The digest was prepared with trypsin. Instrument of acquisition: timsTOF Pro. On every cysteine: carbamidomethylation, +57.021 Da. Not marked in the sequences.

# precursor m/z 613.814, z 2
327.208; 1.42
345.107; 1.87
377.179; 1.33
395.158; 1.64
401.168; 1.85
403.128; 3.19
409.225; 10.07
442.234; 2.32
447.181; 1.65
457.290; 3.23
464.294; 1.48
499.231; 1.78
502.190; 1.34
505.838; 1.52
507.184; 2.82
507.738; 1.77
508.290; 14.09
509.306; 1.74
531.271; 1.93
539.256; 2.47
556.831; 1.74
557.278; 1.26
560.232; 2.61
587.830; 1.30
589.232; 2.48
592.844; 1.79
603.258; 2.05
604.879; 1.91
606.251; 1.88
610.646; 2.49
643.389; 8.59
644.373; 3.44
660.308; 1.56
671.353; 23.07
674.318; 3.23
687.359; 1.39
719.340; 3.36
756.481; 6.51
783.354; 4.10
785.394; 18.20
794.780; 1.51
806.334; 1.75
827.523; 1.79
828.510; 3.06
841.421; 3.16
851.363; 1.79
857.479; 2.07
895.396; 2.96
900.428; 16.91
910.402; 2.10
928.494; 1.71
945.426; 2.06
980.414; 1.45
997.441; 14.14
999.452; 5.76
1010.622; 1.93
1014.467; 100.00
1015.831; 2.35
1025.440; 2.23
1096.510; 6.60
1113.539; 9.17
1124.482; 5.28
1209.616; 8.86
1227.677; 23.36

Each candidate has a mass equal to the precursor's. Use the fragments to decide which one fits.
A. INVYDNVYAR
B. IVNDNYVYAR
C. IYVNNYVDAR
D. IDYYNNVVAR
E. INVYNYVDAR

B, namely IVNDNYVYAR.

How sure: confident, 99%
Explained peaks: 409.225 = y3 | 508.290 = y4 | 671.353 = y5 | 785.394 = y6 | 900.428 = y7 | 1014.467 = y8 | 507.738 = y8++ | 1113.539 = y9 | 557.278 = y9++ | 327.208 = b3 | 442.234 = b4 | 719.340 = b6 | 997.441 = y8-NH3 | 499.231 = y8-NH3++ | 1096.510 = y9-NH3 | 539.256 = b5-NH3 | 507.184 = int(NDNY)